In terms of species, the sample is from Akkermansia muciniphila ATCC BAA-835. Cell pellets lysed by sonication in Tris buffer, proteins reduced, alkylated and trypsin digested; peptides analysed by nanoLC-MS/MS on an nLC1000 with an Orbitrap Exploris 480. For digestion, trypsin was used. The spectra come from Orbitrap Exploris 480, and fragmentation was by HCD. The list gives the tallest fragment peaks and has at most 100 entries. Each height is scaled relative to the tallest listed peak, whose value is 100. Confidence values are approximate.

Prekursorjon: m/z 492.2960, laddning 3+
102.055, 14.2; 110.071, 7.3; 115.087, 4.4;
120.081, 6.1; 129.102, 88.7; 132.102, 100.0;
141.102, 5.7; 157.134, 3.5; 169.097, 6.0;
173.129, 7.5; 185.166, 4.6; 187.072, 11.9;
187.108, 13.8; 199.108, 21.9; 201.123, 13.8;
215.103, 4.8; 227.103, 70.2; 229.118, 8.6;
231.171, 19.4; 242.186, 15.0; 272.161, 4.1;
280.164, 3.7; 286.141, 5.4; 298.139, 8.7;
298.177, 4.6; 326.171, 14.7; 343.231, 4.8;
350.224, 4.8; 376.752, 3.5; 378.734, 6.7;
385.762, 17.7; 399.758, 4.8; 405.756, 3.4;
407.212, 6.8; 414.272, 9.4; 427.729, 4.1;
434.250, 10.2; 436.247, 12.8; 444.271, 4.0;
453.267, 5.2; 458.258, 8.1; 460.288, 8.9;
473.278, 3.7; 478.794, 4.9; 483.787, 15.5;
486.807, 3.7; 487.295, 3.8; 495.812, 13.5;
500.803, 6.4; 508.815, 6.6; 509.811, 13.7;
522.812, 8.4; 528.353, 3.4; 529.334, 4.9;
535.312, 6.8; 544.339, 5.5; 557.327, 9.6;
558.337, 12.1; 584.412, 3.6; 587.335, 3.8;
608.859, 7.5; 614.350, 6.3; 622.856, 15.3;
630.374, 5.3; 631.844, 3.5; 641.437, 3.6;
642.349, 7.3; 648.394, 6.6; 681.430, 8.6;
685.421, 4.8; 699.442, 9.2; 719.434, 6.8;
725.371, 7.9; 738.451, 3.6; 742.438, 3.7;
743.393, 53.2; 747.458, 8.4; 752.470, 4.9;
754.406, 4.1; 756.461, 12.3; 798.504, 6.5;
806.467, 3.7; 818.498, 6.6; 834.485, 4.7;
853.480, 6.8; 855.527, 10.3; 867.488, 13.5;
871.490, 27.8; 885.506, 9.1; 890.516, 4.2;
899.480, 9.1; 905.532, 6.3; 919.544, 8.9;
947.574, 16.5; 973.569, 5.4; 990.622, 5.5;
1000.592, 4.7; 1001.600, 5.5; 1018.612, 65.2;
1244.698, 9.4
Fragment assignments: 132.102 y1 | 231.171 y2 | 407.212 b3 | 535.312 b4 | 648.394 b5 | 747.458 b6 | 834.485 b7 | 947.574 b8 | 1018.612 b9 | 509.811 b9^2 | 558.337 b10^2 | 1244.698 b11 | 622.856 b11^2 | 630.374 b5-H2O | 1000.592 b9-H2O | 500.803 b9-H2O^2 | 614.350 b11-NH3^2 | 990.622 a9 | 272.161 int(SLA) | 298.139 int(APE) | 326.171 int(PEV) | 102.055 immonium E | 120.081 immonium F | 1001.600 b9-H2O M+1
Matches:
1) KFMKIVSLAPEVL, 99%
Molecular formula: C70H119N15O17S
Calculated monoisotopic mass: 1473.8629 Da
Explained intensity: 33%
Cleavages seen: 10 of 12
Protein match: Large ribosomal subunit protein uL14 (rplN, B2UMS9)
Protein positions: 109-121
Neutral mass: 1473.866 Da